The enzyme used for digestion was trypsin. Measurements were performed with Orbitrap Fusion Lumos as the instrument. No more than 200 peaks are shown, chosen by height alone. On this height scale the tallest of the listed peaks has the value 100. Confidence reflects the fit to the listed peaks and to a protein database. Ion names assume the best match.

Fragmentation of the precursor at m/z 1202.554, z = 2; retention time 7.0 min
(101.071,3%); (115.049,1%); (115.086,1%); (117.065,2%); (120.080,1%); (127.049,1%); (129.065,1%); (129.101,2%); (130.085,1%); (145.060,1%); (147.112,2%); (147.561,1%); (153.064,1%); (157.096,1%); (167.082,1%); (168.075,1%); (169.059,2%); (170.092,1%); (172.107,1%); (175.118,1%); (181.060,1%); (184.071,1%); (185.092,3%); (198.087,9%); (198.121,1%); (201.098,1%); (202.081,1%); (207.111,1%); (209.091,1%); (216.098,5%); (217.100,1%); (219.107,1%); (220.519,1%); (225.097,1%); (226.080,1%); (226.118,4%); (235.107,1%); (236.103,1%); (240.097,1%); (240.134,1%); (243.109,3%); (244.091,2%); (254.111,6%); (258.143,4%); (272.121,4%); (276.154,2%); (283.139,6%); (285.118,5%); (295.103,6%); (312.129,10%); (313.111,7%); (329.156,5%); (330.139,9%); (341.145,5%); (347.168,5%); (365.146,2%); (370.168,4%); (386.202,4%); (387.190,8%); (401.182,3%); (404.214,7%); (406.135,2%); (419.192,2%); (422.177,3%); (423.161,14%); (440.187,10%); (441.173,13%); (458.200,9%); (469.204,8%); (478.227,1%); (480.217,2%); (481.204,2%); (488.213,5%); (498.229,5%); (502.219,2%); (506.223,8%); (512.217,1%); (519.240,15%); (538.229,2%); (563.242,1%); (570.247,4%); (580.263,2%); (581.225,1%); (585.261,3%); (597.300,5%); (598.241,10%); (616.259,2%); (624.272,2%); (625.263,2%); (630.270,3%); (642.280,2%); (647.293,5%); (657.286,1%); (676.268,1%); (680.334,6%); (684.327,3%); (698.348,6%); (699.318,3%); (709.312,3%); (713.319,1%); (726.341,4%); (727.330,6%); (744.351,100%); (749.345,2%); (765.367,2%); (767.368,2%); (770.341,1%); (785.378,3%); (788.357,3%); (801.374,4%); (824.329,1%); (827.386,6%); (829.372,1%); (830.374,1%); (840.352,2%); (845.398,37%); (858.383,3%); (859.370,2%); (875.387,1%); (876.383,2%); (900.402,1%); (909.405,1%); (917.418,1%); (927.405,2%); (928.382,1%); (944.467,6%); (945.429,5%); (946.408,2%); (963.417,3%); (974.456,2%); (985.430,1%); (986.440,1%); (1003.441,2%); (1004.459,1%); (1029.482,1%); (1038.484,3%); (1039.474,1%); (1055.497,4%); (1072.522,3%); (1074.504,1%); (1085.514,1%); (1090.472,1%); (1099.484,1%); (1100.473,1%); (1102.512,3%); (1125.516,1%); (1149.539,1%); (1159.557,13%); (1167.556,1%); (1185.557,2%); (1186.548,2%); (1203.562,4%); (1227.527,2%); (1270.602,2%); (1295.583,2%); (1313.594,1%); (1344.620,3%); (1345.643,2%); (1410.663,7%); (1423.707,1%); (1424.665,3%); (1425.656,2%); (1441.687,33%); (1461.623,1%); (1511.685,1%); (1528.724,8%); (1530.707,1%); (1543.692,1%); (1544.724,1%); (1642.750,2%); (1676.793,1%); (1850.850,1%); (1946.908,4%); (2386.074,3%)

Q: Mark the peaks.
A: [(147.112, "y1"), (276.154, "y2"), (404.214, "y3"), (519.240, "y4"), (647.293, "y5"), (744.351, "y6"), (845.398, "y7"), (944.467, "y8"), (1072.522, "y9"), (1159.557, "y10"), (1441.687, "y13"), (1528.724, "y14"), (1946.908, "y18"), (243.109, "b3"), (330.139, "b4"), (458.200, "b5"), (642.280, "b7"), (876.383, "b9"), (963.417, "b10"), (129.101, "y1-H2O"), (130.085, "y1-NH3"), (258.143, "y2-H2O"), (386.202, "y3-H2O"), (387.190, "y3-NH3"), (502.219, "y4-NH3"), (630.270, "y5-NH3"), (726.341, "y6-H2O"), (727.330, "y6-NH3"), (827.386, "y7-H2O"), (1055.497, "y9-NH3"), (1270.602, "y11-NH3"), (1424.665, "y13-NH3"), (1511.685, "y14-NH3"), (1029.482, "y19-NH3++"), (168.075, "b2-H2O"), (169.059, "b2-NH3"), (225.097, "b3-H2O"), (226.080, "b3-NH3"), (312.129, "b4-H2O"), (313.111, "b4-NH3"), (440.187, "b5-H2O"), (441.173, "b5-NH3"), (538.229, "b6-NH3"), (624.272, "b7-H2O"), (625.263, "b7-NH3"), (858.383, "b9-H2O"), (1099.484, "b12-H2O"), (1100.473, "b12-NH3"), (1227.527, "b13-H2O"), (1642.750, "b17-H2O"), (101.071, "a1"), (115.049, "int GG"), (117.065, "int GS-CO"), (127.049, "int GS-H2O"), (145.060, "int GS"), (157.096, "int PS-CO"), (167.082, "int PS-H2O"), (184.071, "int GGS-H2O"), (185.092, "int PS"), (198.087, "int SQ-H2O"), (202.081, "int GGS"), (207.111, "int SF-CO"), (216.098, "int SQ"), (226.118, "int QP"), (235.107, "int SF"), (244.091, "int QD"), (283.139, "int PGQ"), (341.145, "int PQD"), (370.168, "int GSQP"), (419.192, "int PSSF"), (469.204, "int PQDQ"), (498.229, "int PGQSQ"), (506.223, "int PSSFS"), (597.300, "int PGQSQV"), (120.080, "Imm-F"), (217.100, "int SQ M+1")]

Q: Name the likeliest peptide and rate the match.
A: QGGSQPSSFSPGQSQVTPQDQEK, 99%